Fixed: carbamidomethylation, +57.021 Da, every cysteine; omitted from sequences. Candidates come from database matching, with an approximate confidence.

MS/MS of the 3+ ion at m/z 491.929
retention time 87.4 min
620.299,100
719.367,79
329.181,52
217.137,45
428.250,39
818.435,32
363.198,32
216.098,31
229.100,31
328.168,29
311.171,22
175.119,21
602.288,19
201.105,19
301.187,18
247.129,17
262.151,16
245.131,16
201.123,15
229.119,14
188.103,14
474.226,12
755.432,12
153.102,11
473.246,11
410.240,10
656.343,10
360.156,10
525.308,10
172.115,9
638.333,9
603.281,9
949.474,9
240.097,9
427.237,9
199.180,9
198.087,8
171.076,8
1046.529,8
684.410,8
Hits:
#1 NTLVPMVVEQTSR (prob. 99%)
Calculated mass: 1472.7657 Da
Backbone bonds with an ion: 10 of 12
Source protein: ATP-dependent Clp protease proteolytic subunit (clpP, Q5LUQ0)
Protein positions: 10-22
Organism: Ruegeria pomeroyi
Precursor neutral mass: 1472.765 Da
Cleavage: one end was not made by the enzyme
Order not fixed by the main ion series: N1-T2, E9-Q10
Annotation: 175.119 y1 | 188.103 a2 | 198.087 b2-H2O | 201.105 internal-PM-CO | 201.123 internal-VE-CO | 216.098 b2 | 229.100 internal-PM | 229.119 internal-VE | 262.151 y2 | 301.187 a3 | 311.171 b3-H2O | 328.168 internal-VPM | 329.181 b3 | 363.198 y3 | 410.240 b4-H2O | 427.237 internal-VPMV | 428.250 b4 | 473.246 y4-H2O | 474.226 y4-NH3 | 602.288 y5-H2O | 620.299 y5 | 638.333 b6-H2O | 656.343 b6 | 719.367 y6 | 818.435 y7 | 949.474 y8 | 1046.529 y9

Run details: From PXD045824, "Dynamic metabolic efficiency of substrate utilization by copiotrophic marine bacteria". Species listed for the study: Alteromonas macleodii and Ruegeria pomeroyi DSS-3. The sample: strain: DSS-3; material: cells; medium: acetate. Digest: trypsin. The instrument in this experiment was Orbitrap Fusion.